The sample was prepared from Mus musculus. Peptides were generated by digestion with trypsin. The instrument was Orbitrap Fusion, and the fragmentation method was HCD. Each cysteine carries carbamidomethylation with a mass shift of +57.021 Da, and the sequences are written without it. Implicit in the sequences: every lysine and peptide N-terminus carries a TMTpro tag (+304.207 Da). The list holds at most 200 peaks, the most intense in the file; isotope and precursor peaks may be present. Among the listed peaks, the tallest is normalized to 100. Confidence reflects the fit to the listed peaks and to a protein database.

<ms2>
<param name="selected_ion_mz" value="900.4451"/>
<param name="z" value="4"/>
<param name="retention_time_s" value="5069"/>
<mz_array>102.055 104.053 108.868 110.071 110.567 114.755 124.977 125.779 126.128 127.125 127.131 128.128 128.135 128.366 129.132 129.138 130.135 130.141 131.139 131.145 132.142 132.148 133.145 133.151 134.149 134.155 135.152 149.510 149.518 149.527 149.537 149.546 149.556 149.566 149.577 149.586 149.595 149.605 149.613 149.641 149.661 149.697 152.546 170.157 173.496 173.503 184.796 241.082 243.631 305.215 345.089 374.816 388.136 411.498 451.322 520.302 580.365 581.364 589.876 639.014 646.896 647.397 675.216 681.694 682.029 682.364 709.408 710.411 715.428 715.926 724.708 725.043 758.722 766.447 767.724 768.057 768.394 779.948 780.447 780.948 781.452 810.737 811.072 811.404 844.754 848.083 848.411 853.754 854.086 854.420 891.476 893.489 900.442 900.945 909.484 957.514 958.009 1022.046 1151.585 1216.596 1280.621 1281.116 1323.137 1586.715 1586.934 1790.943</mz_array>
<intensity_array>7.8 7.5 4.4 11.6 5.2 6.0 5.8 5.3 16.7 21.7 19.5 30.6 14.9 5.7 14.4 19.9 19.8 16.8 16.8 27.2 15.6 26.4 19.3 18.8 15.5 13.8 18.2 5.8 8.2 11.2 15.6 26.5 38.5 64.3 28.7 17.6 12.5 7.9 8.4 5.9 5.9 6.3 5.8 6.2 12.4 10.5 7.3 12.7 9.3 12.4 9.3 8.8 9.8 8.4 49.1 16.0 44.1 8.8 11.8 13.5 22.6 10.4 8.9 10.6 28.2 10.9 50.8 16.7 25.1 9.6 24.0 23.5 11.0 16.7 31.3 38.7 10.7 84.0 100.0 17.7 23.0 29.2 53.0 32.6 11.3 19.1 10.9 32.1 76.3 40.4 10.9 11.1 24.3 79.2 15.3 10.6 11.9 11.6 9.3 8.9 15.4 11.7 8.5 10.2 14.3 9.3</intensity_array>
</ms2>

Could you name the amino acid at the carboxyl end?
Lysine, i.e. K.

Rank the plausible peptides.
KAQLENHEPEEEEEEEMEAEEK
Assignment confidence: 0.99
Close rivals: none close

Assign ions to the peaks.
102.055 → immonium E
104.053 → immonium M
110.071 → immonium H
126.128 → tag reporter
127.125 → tag reporter
127.131 → tag reporter
128.128 → tag reporter
128.135 → tag reporter
129.132 → tag reporter
129.138 → tag reporter
130.135 → tag reporter
130.141 → tag reporter
131.139 → tag reporter
131.145 → tag reporter
132.142 → tag reporter
132.148 → tag reporter
133.145 → tag reporter
133.151 → tag reporter
134.149 → tag reporter
134.155 → tag reporter
135.152 → tag reporter
305.215 → whole tag
388.136 → internal EEE
451.322 → y1
520.302 → b8+++
580.365 → y2
581.364 → y2 M+1
589.876 → b5++
646.896 → b6++
647.397 → b6++ M+1
681.694 → b12+++
709.408 → y3
710.411 → y3 M+1
715.428 → b7++
715.926 → b7++ M+1
724.708 → b13+++
725.043 → b13+++ M+1
767.724 → b14+++
768.057 → b14+++ M+1
768.394 → b14+++ M+2
779.948 → b8++
780.447 → y4
781.452 → y4 M+1
810.737 → b15+++
811.072 → b15+++ M+1
811.404 → b15+++ M+2
853.754 → b16+++
854.086 → b16+++ M+1
854.420 → b16+++ M+2
891.476 → y5-H2O
900.442 → prec++++
909.484 → y5
957.514 → b11++
958.009 → b11++ M+1
1022.046 → b12++

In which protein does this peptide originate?
RNA polymerase II-associated factor 1 homolog (Paf1, Q8K2T8), residues 368 to 389.

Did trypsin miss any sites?
Yes; the enzyme missed 1, after K1.